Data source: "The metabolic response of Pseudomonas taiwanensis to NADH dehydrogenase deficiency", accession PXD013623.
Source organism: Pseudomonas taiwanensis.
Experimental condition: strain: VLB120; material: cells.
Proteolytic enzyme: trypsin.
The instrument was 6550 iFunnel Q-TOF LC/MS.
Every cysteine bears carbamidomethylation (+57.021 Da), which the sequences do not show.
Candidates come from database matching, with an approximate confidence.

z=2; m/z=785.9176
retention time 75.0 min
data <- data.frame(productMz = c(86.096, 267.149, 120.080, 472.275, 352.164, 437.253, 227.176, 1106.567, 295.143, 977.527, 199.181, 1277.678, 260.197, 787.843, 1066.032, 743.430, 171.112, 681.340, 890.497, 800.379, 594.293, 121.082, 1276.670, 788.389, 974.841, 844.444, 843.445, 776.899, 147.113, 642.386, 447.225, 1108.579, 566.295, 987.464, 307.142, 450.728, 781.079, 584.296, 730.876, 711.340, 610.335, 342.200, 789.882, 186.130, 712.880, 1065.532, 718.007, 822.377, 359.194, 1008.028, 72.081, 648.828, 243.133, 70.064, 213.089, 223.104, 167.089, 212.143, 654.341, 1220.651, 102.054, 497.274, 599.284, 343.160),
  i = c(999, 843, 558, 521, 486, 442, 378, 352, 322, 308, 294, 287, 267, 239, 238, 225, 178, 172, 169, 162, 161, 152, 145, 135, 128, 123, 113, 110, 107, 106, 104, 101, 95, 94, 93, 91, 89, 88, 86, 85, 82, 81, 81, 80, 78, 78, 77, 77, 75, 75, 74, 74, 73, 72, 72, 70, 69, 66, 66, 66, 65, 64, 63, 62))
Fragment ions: y(1) +K = 147.113, y(2) +L = 260.197, y(4) +PD = 472.275, y(6) +GL = 642.386, y(7) +T = 743.430, y(8) +F = 890.497, y(9) +S = 977.527, y(10) +E = 1106.567, y(11)++ +L = 610.335, y(12) +G = 1276.670, b(2) +FF = 295.143, b(3) +G = 352.164, b(5) +LE = 594.293, a(2) = 267.149, a(5) = 566.295, p-H2O++ = 776.899, GL internal = 171.112, PD internal = 213.089, LE internal = 243.133, FGLE internal = 447.225, immonium P = 70.064, immonium L/I = 86.096, immonium E = 102.054, immonium F = 120.080, immonium F isotope = 121.082
Putative IDs:
1) FFGLESFTGLPDLK 0.90
Formula: C76H111N15O21; Error: +8.1 ppm; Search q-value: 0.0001; Protein match: Type VI secretion system contractile sheath large subunit (tssC, A0ABR6V3R9); Protein's organism: Pseudomonas taiwanensis; Neutral mass: 1569.821 Da; Order not shown by the fragments: G9-L10, P11-D12